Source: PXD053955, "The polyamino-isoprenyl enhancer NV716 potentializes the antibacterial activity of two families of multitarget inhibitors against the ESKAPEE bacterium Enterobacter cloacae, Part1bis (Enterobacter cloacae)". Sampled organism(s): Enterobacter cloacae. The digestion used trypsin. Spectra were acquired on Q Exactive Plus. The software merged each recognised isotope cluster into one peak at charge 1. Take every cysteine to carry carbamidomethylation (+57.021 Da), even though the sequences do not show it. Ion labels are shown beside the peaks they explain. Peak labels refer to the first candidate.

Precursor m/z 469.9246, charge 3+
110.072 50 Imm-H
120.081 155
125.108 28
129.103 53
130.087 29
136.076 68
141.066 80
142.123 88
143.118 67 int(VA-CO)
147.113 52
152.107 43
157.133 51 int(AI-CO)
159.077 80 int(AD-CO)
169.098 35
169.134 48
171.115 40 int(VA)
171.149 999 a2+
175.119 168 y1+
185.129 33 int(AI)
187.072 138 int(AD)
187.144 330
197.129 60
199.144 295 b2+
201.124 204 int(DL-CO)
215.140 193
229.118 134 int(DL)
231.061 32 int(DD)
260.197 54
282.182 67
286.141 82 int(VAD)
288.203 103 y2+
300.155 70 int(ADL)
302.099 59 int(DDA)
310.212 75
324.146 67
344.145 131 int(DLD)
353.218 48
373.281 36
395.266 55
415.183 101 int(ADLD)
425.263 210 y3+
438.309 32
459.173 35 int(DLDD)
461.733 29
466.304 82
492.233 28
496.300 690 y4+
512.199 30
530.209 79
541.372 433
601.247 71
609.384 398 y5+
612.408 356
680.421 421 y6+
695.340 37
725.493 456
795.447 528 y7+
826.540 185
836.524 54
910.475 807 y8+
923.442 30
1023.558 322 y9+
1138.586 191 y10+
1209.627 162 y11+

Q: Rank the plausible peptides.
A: VVADLDDAIAHIR
Certainty: 0.99

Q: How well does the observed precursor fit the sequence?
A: The calculated m/z equals 469.9245; accordingly, the error equals +0.1 ppm.